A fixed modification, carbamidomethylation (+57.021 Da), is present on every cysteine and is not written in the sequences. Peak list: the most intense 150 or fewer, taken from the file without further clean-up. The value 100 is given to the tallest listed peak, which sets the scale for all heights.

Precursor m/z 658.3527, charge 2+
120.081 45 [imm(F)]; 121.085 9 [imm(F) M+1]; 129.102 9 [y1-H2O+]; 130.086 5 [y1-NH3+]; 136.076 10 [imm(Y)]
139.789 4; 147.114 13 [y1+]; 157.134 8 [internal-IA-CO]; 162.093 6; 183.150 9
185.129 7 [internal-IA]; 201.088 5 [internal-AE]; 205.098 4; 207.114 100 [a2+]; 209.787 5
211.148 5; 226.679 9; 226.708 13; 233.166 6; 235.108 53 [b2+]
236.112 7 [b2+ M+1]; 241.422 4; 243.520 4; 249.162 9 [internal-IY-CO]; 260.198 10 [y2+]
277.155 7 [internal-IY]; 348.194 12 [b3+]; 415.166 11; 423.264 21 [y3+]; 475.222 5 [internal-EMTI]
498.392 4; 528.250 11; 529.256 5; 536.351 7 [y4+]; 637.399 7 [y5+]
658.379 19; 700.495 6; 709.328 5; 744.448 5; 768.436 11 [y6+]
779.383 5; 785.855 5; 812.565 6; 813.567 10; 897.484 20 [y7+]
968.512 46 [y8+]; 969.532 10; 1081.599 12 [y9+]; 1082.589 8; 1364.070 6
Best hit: SFIAEMTIYIK
Assignment confidence: very strong, 99%
Calculated monoisotopic mass: 1314.6894 Da
Mass error: +1.1 ppm
Cleavages seen: 9 of 10
Precursor neutral mass: 1314.691 Da
Residues whose order the peaks leave open: S1-F2

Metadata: The origin of the sample is Homo sapiens. Recorded for this sample: strain: HEK293T; material: nuclear extract; extract: pull-down with biotinylated G4-containing core promoter DNA; treatment: TMPyP4; dose: 20 µM. The digestion used trypsin. Fragmentation was carried out by HCD, with Orbitrap Exploris 480 as the instrument.